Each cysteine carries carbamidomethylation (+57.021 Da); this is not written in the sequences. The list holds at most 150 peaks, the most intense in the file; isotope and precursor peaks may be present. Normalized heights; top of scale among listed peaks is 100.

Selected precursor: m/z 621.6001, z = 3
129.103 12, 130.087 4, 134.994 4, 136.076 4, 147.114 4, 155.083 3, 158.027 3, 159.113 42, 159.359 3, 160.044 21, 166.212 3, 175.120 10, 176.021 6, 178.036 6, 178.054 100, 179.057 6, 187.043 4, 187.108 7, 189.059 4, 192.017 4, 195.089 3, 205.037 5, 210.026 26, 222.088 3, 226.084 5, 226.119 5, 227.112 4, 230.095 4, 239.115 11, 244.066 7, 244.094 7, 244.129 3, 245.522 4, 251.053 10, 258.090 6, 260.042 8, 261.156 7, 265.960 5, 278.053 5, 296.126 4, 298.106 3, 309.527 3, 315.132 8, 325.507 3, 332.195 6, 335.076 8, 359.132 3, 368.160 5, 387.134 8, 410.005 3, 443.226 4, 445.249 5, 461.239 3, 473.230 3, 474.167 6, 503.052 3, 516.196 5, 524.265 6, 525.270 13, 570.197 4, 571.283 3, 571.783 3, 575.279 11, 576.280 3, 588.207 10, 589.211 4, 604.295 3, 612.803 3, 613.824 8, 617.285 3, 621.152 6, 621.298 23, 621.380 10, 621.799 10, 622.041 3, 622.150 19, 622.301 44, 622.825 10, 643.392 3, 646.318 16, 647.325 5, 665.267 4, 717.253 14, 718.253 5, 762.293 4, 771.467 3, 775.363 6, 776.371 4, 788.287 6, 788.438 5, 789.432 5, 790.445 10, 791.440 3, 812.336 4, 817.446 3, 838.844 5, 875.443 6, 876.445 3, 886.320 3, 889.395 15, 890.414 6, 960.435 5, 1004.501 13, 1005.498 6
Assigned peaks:
147.11 → y1+ +K
261.16 → y2+ +N
332.20 → y3+ +A
461.24 → y4+ +E
575.28 → y5+ +N
646.32 → y6+ +A
775.36 → y7+ +E
889.40 → y8+ +N
960.44 → y9+ +A
838.84 → y15++
187.11 → b2+ +SV
129.10 → y1-H2O+
130.09 → y1-NH3+
244.13 → y2-NH3+
443.23 → y4-H2O+
886.32 → b8-NH3+
159.11 → a2+
315.13 → NEA internal
387.13 → PCE internal
474.17 → PCES internal
588.21 → PCESN internal
717.25 → PCESNE internal
576.28 → y5+ iso1
589.21 → PCESN internal iso1
647.33 → y6+ iso1
718.25 → PCESNE internal iso1
776.37 → y7+ iso1
Match: SVPCESNEANEANEANK, 0.99
Modified residues: only the fixed ones; Mass error: +1.9 ppm; Share of listed intensity explained: 27%; Protein: Sperm protein associated with the nucleus on the X chromosome B1 (SPANXB1, Q9NS25); Protein's organism: Homo sapiens; Measured neutral mass: 1861.778 Da

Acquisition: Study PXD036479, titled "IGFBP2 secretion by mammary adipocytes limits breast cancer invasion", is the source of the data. This sample is of Homo sapiens origin. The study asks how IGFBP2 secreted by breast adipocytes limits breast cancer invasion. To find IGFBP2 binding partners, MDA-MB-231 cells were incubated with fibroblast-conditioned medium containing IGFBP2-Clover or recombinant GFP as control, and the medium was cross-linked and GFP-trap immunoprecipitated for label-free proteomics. The sample: material: conditioned medium; extract: GFP-trap immunoprecipitation after DTBP cross-linking. Digestion enzyme: trypsin. Mass spectrometer Q Exactive HF, fragmentation HCD.